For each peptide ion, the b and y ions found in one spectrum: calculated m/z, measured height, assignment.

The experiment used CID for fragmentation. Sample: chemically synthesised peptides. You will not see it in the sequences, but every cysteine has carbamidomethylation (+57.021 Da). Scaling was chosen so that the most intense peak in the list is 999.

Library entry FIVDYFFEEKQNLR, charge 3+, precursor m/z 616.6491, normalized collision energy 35
261.160	70	b2
360.228	10	b3
530.305	10	y4
605.814	20	y9 2+
687.346	40	y10 2+
744.859	140	y11 2+
794.394	999	y12 2+
850.936	20	y13 2+

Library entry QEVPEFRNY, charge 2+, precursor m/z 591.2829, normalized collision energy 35
258.108	92	b2
357.177	222	b3
413.198	999	y6 2+
452.225	111	y3
462.732	55	y7 2+
500.746	55	b8 2+
599.294	92	y4
728.336	37	y5
825.389	629	y6
924.457	74	y7

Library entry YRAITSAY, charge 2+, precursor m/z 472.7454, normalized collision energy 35
182.081	519	y1
253.118	120	y2
303.174	10	b5 2+
320.172	30	b2
340.150	60	y3
382.208	200	b7 2+
391.209	30	b3
441.198	170	y4
504.293	200	b4
605.341	130	b5
625.319	30	y6
692.373	130	b6
763.410	999	b7

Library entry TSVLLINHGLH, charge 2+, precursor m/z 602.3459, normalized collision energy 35
269.161	50	y2
288.155	140	b3
326.182	150	y3
401.239	480	b4
402.230	569	y7 2+
458.772	380	y8 2+
463.241	210	y4
468.269	110	b9 2+
508.306	470	y9 2+
514.324	220	b5
524.811	100	b10 2+
551.822	120	y10 2+
577.284	559	y5
627.408	40	b6
690.368	999	y6
741.451	50	b7
803.452	809	y7
878.509	130	b8
916.536	400	y8
935.531	110	b9
1015.605	50	y9
1048.615	609	b10

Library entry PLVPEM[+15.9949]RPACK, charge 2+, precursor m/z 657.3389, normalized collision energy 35
211.144	230	b2
307.143	10	y2
310.213	210	b3
389.689	20	y6 2+
475.233	50	y4
502.736	450	y8 2+
504.271	10	b9 2+
536.308	40	b5
552.270	430	y9 2+
584.286	40	b10 2+
608.812	30	y10 2+
631.334	30	y5
778.370	80	y6
839.444	40	b7
907.412	20	y7
1004.465	999	y8
1007.534	20	b9
1103.534	60	y9
1167.565	20	b10